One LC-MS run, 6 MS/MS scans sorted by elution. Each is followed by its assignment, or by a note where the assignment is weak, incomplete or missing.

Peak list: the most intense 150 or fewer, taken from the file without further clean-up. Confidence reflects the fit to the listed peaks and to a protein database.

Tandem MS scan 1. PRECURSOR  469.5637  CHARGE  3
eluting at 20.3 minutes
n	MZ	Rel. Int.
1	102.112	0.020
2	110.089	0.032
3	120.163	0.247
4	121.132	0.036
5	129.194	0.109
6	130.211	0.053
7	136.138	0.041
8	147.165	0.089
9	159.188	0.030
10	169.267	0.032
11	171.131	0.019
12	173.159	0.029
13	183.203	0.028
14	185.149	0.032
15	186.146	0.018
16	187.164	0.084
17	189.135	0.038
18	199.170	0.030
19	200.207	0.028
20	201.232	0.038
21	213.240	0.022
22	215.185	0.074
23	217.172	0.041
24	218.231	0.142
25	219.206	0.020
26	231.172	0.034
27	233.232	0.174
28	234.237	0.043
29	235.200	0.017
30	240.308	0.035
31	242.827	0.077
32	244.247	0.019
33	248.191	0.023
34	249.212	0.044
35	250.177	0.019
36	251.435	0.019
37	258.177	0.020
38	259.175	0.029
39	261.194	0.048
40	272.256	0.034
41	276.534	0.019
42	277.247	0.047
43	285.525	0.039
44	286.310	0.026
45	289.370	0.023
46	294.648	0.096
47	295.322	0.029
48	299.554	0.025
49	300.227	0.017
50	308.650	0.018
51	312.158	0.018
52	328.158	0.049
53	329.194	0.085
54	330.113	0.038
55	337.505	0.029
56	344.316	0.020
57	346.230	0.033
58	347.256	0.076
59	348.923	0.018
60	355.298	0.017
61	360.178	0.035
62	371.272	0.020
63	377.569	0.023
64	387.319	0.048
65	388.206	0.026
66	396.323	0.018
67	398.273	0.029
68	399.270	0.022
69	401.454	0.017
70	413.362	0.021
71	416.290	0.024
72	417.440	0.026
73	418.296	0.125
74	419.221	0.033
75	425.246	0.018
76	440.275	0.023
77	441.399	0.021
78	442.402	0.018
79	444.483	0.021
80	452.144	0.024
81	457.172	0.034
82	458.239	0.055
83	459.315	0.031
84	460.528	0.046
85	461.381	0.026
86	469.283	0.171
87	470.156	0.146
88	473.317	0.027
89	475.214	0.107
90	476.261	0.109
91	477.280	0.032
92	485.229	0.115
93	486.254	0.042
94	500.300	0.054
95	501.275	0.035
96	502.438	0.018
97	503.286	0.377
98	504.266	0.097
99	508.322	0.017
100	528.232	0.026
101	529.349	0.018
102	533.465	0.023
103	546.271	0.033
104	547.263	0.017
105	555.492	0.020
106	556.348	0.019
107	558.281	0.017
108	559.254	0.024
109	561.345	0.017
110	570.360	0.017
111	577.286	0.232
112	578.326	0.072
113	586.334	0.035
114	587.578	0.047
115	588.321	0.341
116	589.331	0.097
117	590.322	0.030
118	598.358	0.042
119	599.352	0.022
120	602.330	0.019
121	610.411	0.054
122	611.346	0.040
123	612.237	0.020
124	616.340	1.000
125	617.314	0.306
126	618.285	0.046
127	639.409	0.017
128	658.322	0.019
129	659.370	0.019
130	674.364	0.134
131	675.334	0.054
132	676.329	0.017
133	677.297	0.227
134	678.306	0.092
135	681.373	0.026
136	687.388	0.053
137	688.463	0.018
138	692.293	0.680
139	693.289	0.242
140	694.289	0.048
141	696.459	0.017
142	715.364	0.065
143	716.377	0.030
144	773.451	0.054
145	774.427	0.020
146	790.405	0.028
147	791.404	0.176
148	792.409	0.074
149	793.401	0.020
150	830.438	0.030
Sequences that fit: {"DRGSSLVDTEEAK": "tentative"}
Fragment assignments: y5 = 577.29, y10(3+) = 360.18, b7 = 715.36

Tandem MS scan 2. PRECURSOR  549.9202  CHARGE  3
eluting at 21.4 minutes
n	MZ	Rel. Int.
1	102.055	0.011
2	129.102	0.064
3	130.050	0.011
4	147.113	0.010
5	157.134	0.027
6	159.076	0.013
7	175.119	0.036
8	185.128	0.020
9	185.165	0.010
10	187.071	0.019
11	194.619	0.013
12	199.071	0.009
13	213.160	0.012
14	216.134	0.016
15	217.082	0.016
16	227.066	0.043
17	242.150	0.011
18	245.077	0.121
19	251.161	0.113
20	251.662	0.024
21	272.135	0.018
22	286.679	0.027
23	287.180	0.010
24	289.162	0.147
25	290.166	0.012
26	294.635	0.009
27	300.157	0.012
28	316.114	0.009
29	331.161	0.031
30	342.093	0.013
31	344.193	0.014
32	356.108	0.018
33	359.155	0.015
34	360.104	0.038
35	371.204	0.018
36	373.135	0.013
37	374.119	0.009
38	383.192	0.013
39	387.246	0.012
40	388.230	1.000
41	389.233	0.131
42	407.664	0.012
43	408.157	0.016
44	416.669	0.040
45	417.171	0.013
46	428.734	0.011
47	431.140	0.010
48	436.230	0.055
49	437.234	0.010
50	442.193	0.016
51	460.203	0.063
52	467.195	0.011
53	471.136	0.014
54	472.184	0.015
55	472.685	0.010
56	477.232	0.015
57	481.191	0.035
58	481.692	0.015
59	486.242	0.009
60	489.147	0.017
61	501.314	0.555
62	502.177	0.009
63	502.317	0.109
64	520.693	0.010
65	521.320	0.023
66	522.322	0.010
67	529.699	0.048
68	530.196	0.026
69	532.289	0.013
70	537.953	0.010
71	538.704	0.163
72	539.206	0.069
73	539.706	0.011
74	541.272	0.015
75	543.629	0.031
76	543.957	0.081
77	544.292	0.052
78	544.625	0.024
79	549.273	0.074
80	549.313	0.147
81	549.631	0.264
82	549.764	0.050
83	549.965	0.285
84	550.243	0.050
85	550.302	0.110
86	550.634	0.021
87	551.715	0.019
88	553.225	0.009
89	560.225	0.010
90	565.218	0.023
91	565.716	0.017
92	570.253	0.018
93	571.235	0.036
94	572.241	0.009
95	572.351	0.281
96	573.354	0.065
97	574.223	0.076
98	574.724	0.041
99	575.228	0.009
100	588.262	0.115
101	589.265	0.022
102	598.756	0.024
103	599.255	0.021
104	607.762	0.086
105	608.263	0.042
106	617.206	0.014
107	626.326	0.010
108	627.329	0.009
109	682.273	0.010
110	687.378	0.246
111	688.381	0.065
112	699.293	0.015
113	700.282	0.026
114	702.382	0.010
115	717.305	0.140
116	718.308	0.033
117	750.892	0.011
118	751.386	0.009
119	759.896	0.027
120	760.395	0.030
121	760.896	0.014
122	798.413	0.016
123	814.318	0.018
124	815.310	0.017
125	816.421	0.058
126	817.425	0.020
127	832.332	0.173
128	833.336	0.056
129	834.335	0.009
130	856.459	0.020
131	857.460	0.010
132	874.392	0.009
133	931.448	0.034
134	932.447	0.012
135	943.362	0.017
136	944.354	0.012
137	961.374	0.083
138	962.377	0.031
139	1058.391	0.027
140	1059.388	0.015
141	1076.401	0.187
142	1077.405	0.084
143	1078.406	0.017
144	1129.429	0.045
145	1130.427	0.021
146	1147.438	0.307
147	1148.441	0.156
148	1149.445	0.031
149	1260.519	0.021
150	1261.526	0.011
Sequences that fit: {"KSDEQEDEDAIVNR": "firm"}
Fragment assignments: y1 = 175.12, y2 = 289.16, y3 = 388.23, y3(2+) = 194.62, y4 = 501.31, y4(2+) = 251.16, y5 = 572.35, y5(2+) = 286.68, y6 = 687.38, y6(2+) = 344.19, y7 = 816.42, y8 = 931.45, b2 = 216.13, b3 = 331.16, b4 = 460.20, b5 = 588.26, b5(2+) = 294.64, b6 = 717.31, b6(2+) = 359.16, b7 = 832.33, b7(2+) = 416.67, b8 = 961.37, b8(2+) = 481.19, b9 = 1076.40, b9(2+) = 538.70, b10 = 1147.44, b10(2+) = 574.22, b11 = 1260.52, y2-NH3 = 272.14, y3-NH3 = 371.20, y7-H2O = 798.41, b4-H2O = 442.19, b5-H2O = 570.25, b5-NH3 = 571.24, b6-H2O = 699.29, b6-NH3 = 700.28, b7-H2O = 814.32, b7-NH3 = 815.31, b7-H2O(2+) = 407.66, b7-NH3(2+) = 408.16, b8-H2O = 943.36, b8-NH3 = 944.35, b8-H2O(2+) = 472.18, b9-H2O = 1058.39, b9-H2O(2+) = 529.70, b10-H2O = 1129.43, b10-H2O(2+) = 565.22, internal-AI-CO = 157.13, internal-DA-CO = 159.08, internal-AI = 185.13, internal-IV-CO = 185.17, internal-DA = 187.07, internal-IV = 213.16, internal-DE-CO = 217.08, internal-DE-H2O = 227.07, internal-DE = 245.08, internal-DAI = 300.16, internal-EDA = 316.11, internal-DED-H2O = 342.09, internal-EDE-H2O = 356.11, internal-DED = 360.10, internal-DEQ = 373.14, internal-EDE = 374.12, internal-DEDA = 431.14, internal-EDED = 489.15, internal-DEQE = 502.18, imm. E = 102.06, y4(2+) 13C = 251.66, y5(2+) 13C = 287.18, y2 13C = 290.17, y3 13C = 389.23, b7(2+) 13C = 417.17, b8-H2O(2+) 13C = 472.69, b8(2+) 13C = 481.69, y4 13C = 502.32, b9-H2O(2+) 13C = 530.20, b9(2+) 13C = 539.21, b9(2+) 13C2 = 539.71, b10-H2O(2+) 13C = 565.72, b5-NH3 13C = 572.24, y5 13C = 573.35, b10(2+) 13C = 574.72, b10(2+) 13C2 = 575.23, b5 13C = 589.27, y6 13C = 688.38, b6 13C = 718.31, y7 13C = 817.43, b7 13C = 833.34, b7 13C2 = 834.34, y8 13C = 932.45, b8 13C = 962.38, b9-H2O 13C = 1059.39, b9 13C = 1077.41, b9 13C2 = 1078.41, b10-H2O 13C = 1130.43, b10 13C = 1148.44, b10 13C2 = 1149.45, b11 13C = 1261.53

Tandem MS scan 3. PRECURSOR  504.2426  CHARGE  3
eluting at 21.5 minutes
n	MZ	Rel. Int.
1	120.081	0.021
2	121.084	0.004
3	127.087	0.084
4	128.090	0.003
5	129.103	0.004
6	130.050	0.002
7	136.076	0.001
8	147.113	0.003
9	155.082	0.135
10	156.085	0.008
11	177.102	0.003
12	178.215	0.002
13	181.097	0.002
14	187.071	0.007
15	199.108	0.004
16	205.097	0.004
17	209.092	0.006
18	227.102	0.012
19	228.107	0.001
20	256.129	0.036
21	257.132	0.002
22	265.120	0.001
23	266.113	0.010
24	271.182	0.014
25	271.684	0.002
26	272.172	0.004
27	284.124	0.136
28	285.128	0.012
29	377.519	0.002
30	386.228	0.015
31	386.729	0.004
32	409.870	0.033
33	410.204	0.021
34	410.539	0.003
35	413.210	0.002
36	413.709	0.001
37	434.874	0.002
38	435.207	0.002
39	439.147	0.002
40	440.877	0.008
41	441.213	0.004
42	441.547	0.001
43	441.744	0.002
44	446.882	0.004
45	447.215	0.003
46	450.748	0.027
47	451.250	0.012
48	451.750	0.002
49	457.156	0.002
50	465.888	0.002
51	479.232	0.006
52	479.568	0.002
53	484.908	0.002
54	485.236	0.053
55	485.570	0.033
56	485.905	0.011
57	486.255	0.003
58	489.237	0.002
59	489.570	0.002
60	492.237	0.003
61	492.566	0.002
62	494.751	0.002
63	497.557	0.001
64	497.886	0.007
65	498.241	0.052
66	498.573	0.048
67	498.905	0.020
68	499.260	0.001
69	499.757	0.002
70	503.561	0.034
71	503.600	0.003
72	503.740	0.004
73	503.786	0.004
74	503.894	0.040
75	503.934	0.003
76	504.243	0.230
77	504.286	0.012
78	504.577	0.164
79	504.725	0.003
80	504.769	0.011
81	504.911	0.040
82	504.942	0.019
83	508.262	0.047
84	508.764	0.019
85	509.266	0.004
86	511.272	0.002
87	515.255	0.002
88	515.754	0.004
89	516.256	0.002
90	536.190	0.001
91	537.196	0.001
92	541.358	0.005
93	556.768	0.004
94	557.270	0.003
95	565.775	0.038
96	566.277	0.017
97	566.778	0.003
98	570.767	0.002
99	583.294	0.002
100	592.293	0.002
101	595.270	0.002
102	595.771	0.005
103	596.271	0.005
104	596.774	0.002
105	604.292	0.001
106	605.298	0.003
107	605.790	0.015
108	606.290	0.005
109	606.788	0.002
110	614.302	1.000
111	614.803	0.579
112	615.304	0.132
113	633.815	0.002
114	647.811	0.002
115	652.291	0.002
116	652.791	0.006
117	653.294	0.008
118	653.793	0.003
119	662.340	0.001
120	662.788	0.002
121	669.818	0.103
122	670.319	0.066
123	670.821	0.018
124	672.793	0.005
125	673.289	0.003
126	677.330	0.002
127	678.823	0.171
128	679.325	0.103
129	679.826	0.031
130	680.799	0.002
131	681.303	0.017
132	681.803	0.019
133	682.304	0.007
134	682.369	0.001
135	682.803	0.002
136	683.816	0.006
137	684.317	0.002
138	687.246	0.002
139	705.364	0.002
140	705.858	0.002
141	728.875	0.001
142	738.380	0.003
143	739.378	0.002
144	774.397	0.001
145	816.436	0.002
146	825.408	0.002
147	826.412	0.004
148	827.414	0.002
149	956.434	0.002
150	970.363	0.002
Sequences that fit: {"GPEPDDETELRPR": "firm"}
Fragment assignments: y2 = 272.17, y4 = 541.36, y4(2+) = 271.18, y6(2+) = 386.23, y7(2+) = 450.75, y8(2+) = 508.26, y9(2+) = 565.78, y10(2+) = 614.30, y10(3+) = 409.87, y11(2+) = 678.82, y12(3+) = 485.24, b2 = 155.08, b3 = 284.12, b9 = 970.36, y7-H2O(2+) = 441.74, y8-H2O(2+) = 499.26, y9-H2O(2+) = 556.77, y10-H2O(2+) = 605.30, y10-NH3(2+) = 605.79, y11-H2O(2+) = 669.82, b3-H2O = 266.11, a2 = 127.09, a3 = 256.13, precursor-H2O(3+) = 498.24, precursor(3+) = 504.24, internal-PE-CO = 199.11, internal-PE-H2O = 209.09, internal-PE = 227.10, internal-EPDD = 457.16, internal-PDDETE = 687.25, a2 13C = 128.09, b2 13C = 156.09, internal-PE 13C = 228.11, a3 13C = 257.13, y4(2+) 13C = 271.68, b3 13C = 285.13, y6(2+) 13C = 386.73, y10(3+) 13C = 410.20, y10(3+) 13C2 = 410.54, y7(2+) 13C = 451.25, y7(2+) 13C2 = 451.75, y12(3+) 13C = 485.57, y12(3+) 13C2 = 485.91, precursor-H2O(3+) 13C = 498.57, precursor-H2O(3+) 13C2 = 498.91, precursor(3+) 13C = 504.58, precursor(3+) 13C2 = 504.91, y8(2+) 13C = 508.76, y8(2+) 13C2 = 509.27, y9-H2O(2+) 13C = 557.27, y9(2+) 13C = 566.28, y9(2+) 13C2 = 566.78, y10-NH3(2+) 13C = 606.29, y10-NH3(2+) 13C2 = 606.79, y10(2+) 13C = 614.80, y10(2+) 13C2 = 615.30, y11-H2O(2+) 13C = 670.32, y11-H2O(2+) 13C2 = 670.82, y11(2+) 13C = 679.33, y11(2+) 13C2 = 679.83

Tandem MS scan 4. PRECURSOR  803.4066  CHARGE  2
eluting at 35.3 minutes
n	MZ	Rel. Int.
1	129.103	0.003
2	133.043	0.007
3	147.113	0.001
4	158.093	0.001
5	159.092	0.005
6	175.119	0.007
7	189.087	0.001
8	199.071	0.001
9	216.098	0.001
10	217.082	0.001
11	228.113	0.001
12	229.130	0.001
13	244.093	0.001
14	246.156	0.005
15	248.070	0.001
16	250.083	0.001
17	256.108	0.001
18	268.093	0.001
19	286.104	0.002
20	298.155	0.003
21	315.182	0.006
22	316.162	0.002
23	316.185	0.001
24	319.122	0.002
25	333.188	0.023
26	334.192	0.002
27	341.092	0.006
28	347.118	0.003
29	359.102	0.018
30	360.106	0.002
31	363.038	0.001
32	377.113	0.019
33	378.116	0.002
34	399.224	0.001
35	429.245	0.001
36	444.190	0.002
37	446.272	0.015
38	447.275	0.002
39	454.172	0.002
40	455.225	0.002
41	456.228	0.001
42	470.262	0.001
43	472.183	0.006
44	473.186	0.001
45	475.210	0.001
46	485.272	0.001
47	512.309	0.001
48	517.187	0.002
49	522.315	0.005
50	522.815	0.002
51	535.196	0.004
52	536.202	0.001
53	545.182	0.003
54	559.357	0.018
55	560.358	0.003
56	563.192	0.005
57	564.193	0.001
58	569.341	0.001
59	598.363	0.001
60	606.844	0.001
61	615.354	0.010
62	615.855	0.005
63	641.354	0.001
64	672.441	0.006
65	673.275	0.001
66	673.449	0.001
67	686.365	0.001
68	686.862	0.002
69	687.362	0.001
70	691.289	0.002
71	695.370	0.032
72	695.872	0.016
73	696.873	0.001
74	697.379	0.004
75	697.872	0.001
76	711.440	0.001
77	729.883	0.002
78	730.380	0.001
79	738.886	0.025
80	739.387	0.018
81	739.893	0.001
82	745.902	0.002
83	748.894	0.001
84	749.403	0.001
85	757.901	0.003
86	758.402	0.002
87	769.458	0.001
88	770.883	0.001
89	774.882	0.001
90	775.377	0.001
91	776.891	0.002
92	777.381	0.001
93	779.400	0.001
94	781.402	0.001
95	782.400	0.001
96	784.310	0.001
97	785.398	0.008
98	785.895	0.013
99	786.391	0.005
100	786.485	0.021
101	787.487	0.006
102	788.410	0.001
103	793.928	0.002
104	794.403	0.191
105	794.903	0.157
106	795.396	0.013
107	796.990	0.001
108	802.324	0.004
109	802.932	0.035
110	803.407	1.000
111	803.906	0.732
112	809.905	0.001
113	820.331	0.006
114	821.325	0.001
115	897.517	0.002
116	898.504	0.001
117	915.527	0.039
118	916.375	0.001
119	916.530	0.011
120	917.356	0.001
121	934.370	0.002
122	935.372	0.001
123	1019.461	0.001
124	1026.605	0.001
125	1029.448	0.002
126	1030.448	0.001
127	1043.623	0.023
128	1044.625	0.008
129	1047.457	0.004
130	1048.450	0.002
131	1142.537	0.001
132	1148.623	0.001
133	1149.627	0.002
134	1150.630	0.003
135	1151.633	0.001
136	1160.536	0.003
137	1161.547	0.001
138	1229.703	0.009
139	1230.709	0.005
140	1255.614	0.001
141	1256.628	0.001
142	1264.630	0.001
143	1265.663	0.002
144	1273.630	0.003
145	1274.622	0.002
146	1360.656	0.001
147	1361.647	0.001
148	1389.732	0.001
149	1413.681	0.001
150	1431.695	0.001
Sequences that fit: {"ESC[Carbamidomethyl]WKENILLSAR": "firm"}
Fragment assignments: y1 = 175.12, y2 = 246.16, y3 = 333.19, y4 = 446.27, y5 = 559.36, y6 = 672.44, y7 = 786.49, y8 = 915.53, y9 = 1043.62, y9(2+) = 522.32, y10 = 1229.70, y10(2+) = 615.35, y11 = 1389.73, y11(2+) = 695.37, y12(2+) = 738.89, b2 = 217.08, b3 = 377.11, b4 = 563.19, b5 = 691.29, b6 = 820.33, b7 = 934.37, b8 = 1047.46, b9 = 1160.54, b10 = 1273.63, b11 = 1360.66, b12 = 1431.70, y1-NH3 = 158.09, y2-NH3 = 229.13, y3-H2O = 315.18, y3-NH3 = 316.16, y4-NH3 = 429.25, y7-NH3 = 769.46, y8-H2O = 897.52, y8-NH3 = 898.50, y10-NH3(2+) = 606.84, y11-H2O(2+) = 686.37, y11-NH3(2+) = 686.86, y12-H2O(2+) = 729.88, b2-H2O = 199.07, b3-H2O = 359.10, b4-H2O = 545.18, b5-H2O = 673.28, b8-H2O = 1029.45, b9-H2O = 1142.54, b10-H2O = 1255.61, b12-H2O = 1413.68, a2 = 189.09, a4 = 535.20, a8 = 1019.46, precursor-H2O(2+) = 794.40, precursor(2+) = 803.41, internal-EN-CO = 216.10, internal-EN = 244.09, internal-SC[Carbamidomethyl] = 248.07, internal-C[Carbamidomethyl]W-CO = 319.12, internal-C[Carbamidomethyl]W = 347.12, internal-ENIL = 470.26, internal-C[Carbamidomethyl]WK = 475.21, internal-KENI = 485.27, imm. C(cam) = 133.04, imm. W = 159.09, y3-H2O 13C = 316.19, y3 13C = 334.19, b3-H2O 13C = 360.11, b3 13C = 378.12, y4 13C = 447.28, y9(2+) 13C = 522.82, a4 13C = 536.20, y5 13C = 560.36, b4 13C = 564.19, y10(2+) 13C = 615.86, y6 13C = 673.45, y11-NH3(2+) 13C = 687.36, y11(2+) 13C = 695.87, y12-H2O(2+) 13C = 730.38, y12(2+) 13C = 739.39, y12(2+) 13C2 = 739.89, y7 13C = 787.49, precursor-H2O(2+) 13C = 794.90, precursor(2+) 13C = 803.91, y8 13C = 916.53, b7 13C = 935.37, b8-H2O 13C = 1030.45, y9 13C = 1044.63, b9 13C = 1161.55, y10 13C = 1230.71, b10-H2O 13C = 1256.63, b10 13C = 1274.62

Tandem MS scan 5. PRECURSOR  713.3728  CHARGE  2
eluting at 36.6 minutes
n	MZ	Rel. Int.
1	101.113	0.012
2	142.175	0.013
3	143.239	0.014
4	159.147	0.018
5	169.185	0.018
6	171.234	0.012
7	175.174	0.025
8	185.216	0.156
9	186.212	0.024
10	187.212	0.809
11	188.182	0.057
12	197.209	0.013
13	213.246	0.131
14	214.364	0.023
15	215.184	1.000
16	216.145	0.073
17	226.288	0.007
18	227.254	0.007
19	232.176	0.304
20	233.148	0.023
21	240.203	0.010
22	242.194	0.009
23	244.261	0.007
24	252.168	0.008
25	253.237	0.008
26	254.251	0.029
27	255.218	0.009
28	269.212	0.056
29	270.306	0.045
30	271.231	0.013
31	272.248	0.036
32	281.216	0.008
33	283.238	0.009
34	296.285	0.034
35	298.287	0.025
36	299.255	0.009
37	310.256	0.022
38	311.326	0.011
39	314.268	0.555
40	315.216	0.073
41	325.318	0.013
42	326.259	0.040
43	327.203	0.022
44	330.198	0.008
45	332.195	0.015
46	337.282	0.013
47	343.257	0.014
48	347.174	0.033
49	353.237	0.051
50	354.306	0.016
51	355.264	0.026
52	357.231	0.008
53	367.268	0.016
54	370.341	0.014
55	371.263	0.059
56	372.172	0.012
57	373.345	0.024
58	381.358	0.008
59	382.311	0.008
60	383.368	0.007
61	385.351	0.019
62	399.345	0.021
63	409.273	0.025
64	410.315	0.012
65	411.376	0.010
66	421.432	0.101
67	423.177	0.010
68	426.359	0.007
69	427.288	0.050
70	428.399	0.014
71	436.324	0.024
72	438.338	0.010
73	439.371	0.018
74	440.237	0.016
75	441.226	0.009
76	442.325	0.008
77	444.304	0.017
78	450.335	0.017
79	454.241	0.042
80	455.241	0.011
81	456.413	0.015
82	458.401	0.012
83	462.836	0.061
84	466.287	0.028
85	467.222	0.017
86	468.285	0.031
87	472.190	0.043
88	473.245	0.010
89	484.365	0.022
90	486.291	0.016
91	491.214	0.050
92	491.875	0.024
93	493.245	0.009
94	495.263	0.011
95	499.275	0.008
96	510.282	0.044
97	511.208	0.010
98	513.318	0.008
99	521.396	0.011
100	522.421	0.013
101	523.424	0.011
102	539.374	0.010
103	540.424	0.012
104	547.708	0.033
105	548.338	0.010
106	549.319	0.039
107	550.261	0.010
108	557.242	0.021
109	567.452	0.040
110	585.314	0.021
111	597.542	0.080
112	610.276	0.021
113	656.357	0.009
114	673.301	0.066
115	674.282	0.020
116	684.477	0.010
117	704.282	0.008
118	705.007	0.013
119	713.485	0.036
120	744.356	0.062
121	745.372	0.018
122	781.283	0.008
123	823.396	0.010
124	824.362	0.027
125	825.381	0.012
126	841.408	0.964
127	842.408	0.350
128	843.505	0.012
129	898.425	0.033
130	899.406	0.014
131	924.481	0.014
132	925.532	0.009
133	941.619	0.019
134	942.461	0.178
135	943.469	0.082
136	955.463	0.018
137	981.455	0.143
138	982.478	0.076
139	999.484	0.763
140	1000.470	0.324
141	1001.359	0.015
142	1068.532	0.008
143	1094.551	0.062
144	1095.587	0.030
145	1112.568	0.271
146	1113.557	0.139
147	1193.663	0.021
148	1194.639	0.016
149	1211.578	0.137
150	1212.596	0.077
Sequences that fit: {"TIVLGTPAYYDGR": "good"}
Fragment assignments: y3 = 347.17, y5 = 673.30, b4 = 427.29, y7-NH3 = 824.36, y9-H2O = 981.46

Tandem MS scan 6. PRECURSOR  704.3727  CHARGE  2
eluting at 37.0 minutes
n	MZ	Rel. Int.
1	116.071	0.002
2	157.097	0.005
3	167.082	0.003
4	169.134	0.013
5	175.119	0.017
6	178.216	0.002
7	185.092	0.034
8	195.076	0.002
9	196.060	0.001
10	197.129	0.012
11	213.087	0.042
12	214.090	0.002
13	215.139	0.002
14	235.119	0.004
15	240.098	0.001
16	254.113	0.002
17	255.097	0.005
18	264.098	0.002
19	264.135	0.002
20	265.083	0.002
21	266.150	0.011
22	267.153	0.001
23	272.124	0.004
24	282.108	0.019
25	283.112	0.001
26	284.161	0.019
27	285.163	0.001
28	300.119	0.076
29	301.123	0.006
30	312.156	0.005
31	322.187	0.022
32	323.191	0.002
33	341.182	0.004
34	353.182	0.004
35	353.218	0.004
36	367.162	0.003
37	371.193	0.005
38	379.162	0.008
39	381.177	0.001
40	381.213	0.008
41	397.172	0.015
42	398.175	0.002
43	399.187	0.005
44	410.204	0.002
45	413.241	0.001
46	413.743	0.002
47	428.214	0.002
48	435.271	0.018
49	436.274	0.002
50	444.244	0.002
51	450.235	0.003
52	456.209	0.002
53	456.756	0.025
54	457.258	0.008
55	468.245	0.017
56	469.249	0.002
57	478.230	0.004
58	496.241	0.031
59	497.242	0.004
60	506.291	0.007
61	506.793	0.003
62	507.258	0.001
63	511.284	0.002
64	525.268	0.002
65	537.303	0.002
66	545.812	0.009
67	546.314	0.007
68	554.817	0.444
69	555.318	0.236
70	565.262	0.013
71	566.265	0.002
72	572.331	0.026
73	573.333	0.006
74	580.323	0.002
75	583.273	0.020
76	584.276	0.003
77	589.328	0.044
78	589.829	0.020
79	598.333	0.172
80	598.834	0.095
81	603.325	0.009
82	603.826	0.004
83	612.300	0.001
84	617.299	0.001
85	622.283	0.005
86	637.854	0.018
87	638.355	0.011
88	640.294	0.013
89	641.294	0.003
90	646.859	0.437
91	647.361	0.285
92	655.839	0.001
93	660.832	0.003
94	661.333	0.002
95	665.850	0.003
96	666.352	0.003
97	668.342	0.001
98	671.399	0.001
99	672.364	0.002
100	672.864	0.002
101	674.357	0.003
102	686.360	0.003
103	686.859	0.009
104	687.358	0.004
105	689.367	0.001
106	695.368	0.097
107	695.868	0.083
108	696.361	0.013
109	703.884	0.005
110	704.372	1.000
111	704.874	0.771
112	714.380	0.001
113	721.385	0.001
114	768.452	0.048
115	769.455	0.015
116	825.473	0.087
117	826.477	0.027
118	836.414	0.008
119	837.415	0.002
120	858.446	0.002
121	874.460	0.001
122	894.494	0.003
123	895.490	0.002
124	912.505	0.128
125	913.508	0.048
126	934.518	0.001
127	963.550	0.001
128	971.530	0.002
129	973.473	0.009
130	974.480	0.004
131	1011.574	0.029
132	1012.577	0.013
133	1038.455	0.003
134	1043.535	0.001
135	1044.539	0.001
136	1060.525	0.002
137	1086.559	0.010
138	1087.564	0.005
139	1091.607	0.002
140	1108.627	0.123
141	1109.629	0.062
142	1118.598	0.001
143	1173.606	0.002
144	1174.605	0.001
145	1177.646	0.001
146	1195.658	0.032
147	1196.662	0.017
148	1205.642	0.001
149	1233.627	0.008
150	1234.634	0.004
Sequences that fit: {"DPSPVSGPVHLFR": "firm"}
Fragment assignments: y1 = 175.12, y2 = 322.19, y3 = 435.27, y4 = 572.33, y5 = 671.40, y6 = 768.45, y7 = 825.47, y7(2+) = 413.24, y8 = 912.51, y8(2+) = 456.76, y9 = 1011.57, y9(2+) = 506.29, y10 = 1108.63, y10(2+) = 554.82, y11 = 1195.66, y11(2+) = 598.33, y12(2+) = 646.86, b2 = 213.09, b3 = 300.12, b4 = 397.17, b5 = 496.24, b6 = 583.27, b7 = 640.29, b9 = 836.41, b10 = 973.47, b11 = 1086.56, b12 = 1233.63, y8-H2O = 894.49, y10-NH3 = 1091.61, y10-H2O(2+) = 545.81, y11-H2O = 1177.65, y11-H2O(2+) = 589.33, y12-H2O(2+) = 637.85, b2-H2O = 195.08, b3-H2O = 282.11, b4-H2O = 379.16, b5-H2O = 478.23, b6-H2O = 565.26, b7-H2O = 622.28, a2 = 185.09, a3 = 272.12, a5 = 468.25, a7 = 612.30, precursor-H2O(2+) = 695.37, precursor(2+) = 704.37, internal-PV-CO = 169.13, internal-PV = 197.13, internal-SPV-H2O = 266.15, internal-SPV = 284.16, internal-PVSG = 341.18, internal-SPVS = 371.19, internal-PSPV = 381.21, internal-PSPVSG = 525.27, internal-PVSGPV = 537.30, b2 13C = 214.09, internal-SPV-H2O 13C = 267.15, b3-H2O 13C = 283.11, internal-SPV 13C = 285.16, b3 13C = 301.12, y2 13C = 323.19, b4 13C = 398.18, y3 13C = 436.27, y8(2+) 13C = 457.26, a5 13C = 469.25, b5 13C = 497.24, y9(2+) 13C = 506.79, y10-H2O(2+) 13C = 546.31, y10(2+) 13C = 555.32, b6-H2O 13C = 566.27, y4 13C = 573.33, b6 13C = 584.28, y11-H2O(2+) 13C = 589.83, y11(2+) 13C = 598.83, y12-H2O(2+) 13C = 638.36, b7 13C = 641.29, y12(2+) 13C = 647.36, precursor-H2O(2+) 13C = 695.87, precursor(2+) 13C = 704.87, y6 13C = 769.46, y7 13C = 826.48, b9 13C = 837.42, y8-H2O 13C = 895.49, y8 13C = 913.51, b10 13C = 974.48, y9 13C = 1012.58, b11 13C = 1087.56, y10 13C = 1109.63, y11 13C = 1196.66, b12 13C = 1234.63

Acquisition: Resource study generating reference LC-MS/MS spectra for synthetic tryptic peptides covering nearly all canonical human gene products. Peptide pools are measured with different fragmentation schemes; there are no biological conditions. Recorded for this sample: run type: standard. Peptide fragmentation: HCD. Source: synthetic peptides.